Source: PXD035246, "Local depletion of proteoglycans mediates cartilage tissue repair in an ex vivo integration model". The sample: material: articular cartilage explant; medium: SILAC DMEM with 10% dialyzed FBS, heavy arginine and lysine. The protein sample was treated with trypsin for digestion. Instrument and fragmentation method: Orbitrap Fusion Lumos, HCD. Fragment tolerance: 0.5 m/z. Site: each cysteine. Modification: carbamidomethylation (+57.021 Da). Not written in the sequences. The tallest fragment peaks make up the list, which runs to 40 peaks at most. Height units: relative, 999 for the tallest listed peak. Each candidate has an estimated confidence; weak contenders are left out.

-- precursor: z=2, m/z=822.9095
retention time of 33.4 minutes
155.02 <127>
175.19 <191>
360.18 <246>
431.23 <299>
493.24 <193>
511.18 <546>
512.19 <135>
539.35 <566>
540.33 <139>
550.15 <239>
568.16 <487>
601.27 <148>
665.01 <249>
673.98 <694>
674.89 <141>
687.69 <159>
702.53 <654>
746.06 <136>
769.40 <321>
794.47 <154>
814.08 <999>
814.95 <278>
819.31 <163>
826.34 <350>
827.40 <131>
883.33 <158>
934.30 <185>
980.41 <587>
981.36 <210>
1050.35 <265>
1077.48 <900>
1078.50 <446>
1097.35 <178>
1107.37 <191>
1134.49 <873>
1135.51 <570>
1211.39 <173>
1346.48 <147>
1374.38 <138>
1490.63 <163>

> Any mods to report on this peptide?
None.

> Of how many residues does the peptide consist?
The peptide is 18 residues long.

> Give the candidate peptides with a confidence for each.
{"GPSGPDGPPGPQGLAGQR": "99%"}

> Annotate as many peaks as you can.
175.19 y1, 360.18 y3, 431.23 y4, 601.27 y6, 826.34 y8, 883.33 y9, 980.41 y10, 1077.48 y11, 539.35 y11^2, 1134.49 y12, 1346.48 y14, 673.98 y14^2, 702.53 y15^2, 1490.63 y16, 746.06 y16^2, 794.47 y17^2, 155.02 b2, 511.18 b6, 568.16 b7, 819.31 b10, 493.24 b6-H2O, 550.15 b7-H2O, 665.01 y14-H2O^2 or b8, 814.08 prec-H2O^2, 512.19 b6 M+1, 827.40 y8 M+1, 981.36 y10 M+1, 1078.50 y11 M+1, 1135.51 y12 M+1

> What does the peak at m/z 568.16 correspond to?
That's b7 at m/z 568.16, in other words the first 7 residues (GPSGPDG), charge 1+.